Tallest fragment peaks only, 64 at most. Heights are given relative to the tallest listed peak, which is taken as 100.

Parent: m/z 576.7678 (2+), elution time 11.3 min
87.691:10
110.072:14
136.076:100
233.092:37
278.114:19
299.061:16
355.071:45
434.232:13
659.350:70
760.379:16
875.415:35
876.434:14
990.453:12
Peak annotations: 136.08 is imm. Y, 278.11 is b2, 434.23 is y4, 659.35 is y6, 875.42 is y8
Ranking: {"YNDTPQTASR": 0.80}

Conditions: The analysed material came from Paracoccus denitrificans PD1222. Conditions of this sample: strain: PD1222; material: cells; time: mid-exponential phase; extract: SDS lysate, tryptic peptides (SP3). Enzyme: trypsin. What were the spectra measured on? Q Exactive.